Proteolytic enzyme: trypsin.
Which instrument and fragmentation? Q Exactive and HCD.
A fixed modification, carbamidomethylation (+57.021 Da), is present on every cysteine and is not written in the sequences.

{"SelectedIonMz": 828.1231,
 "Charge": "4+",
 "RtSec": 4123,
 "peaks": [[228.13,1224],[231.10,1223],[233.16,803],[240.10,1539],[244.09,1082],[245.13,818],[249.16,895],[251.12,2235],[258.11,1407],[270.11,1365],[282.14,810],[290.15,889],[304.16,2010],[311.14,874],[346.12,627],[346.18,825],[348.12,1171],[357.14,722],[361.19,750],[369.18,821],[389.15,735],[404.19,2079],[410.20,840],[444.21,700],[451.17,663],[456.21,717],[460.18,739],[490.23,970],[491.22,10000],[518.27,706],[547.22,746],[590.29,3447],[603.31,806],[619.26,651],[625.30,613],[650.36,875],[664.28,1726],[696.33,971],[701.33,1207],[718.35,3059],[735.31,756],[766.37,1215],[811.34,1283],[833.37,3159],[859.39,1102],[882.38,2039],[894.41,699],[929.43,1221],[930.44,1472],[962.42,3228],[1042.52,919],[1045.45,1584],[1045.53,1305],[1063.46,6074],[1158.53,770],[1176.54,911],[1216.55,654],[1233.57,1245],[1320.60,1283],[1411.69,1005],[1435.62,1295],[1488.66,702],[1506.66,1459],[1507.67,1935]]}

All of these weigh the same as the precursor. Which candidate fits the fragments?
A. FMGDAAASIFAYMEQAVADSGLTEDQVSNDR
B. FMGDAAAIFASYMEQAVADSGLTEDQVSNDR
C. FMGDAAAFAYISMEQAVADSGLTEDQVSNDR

The answer is C. Match counts for b and y ions: 15 for A, 15 for B and 19 for C.

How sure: high, 99%
Interpreted peaks:
ion	m/z
y2 +DR	290.15
y3 +N	404.19
y4 +S	491.22
y5 +V	590.29
y6 +Q	718.35
y7 +D	833.37
y8 +E	962.42
y9 +T	1063.46
y10 +L	1176.54
y11 +G	1233.57
y12 +S	1320.60
y13 +D	1435.62
y14 +A	1506.66
b4	451.17
b7 +AAA	664.28
b8 +F	811.34
b9 +A	882.38
b10 +Y	1045.45
b11 +I	1158.53
y6-NH3	701.33
y11-NH3	1216.55
y14-H2O	1488.66
y17-NH3++	894.41
y29-NH3++	1507.67
a2	251.12
int QV	228.13
int TE	231.10
int EQ-H2O	240.10
int DQ	244.09
int EQ	258.11
int TED	346.12
int SME	348.12
int AAAF	361.19
int MEQ	389.15
int MEQA	460.18